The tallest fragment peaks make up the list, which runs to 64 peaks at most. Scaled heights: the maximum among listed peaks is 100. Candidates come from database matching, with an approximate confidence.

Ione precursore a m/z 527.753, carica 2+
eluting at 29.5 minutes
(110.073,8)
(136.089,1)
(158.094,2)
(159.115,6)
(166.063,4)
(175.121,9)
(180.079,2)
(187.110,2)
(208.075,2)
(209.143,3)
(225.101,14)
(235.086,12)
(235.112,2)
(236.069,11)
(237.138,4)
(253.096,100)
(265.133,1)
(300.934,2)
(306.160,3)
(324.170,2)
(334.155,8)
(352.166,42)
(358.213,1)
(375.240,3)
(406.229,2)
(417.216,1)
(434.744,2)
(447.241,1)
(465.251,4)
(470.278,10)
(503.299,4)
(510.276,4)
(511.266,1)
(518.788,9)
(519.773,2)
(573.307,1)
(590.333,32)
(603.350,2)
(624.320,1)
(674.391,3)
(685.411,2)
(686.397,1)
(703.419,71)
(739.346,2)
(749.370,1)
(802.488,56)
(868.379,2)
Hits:
* SVEDSFNTR (0.90)
Chemical formula: C43H67N13O18
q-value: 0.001
Observed mass: 1053.491 Da
Order not fixed by the main ion series: S1-V2, S5-T8
Fragment ions: 158.09 y1-NH3, 159.12 a2, 175.12 y1, 187.11 b2, 624.32 y5, 739.35 y6
Apparently also in the isolation window: DHVISQSIR, charge 2, m/z 527.79; its peaks: 253.10 b2, 352.17 b3, 375.24 y3, 465.25 b4, 503.30 y4, 590.33 y5, 703.42 y6, 802.49 y7

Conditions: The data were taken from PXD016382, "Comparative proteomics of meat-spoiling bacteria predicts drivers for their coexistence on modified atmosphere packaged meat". Sample details: material: bacterial cells; medium: meat simulation medium; time: exponential growth phase. Proteolysis was carried out with trypsin. The instrument in this experiment was Q Exactive HF-X; ions were fragmented by HCD.